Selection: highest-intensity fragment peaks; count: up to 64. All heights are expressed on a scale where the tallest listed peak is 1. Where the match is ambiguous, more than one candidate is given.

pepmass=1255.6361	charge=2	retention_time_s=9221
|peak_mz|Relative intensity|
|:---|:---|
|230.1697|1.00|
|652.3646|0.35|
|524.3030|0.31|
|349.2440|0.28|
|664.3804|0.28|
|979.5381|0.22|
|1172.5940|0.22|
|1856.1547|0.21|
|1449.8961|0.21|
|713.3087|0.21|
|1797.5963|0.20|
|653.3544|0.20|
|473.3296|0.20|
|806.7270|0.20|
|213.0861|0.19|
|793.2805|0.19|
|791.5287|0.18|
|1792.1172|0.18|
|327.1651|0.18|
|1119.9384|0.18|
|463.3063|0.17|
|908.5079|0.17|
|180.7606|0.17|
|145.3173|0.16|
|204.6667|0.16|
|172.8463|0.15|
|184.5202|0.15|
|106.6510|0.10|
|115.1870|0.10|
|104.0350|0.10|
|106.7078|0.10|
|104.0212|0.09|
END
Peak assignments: tag ion 230.1697 | b3 652.3646 | b2 524.3030 | a1 349.2440 | y4 664.3804 | y7 979.5381 | y2 463.3063 | y6 908.5079
Sequence: [TMT6plex]-FFQSFGDLSSADAIMSNSK[TMT6plex]
Chance of being right: 90%
Elemental formula: C106[13C]8H174N24[15N]2O35S
Monoisotopic mass: 2509.2565 Da
Explained intensity: 41%
Backbone bonds with an ion: 6 of 18

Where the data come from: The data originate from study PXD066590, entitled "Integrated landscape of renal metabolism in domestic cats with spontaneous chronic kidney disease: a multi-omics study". The sample derives from Felis catus. The sample: material: kidney cortex. The proteins had been digested by trypsin. The data come from Orbitrap Fusion Lumos.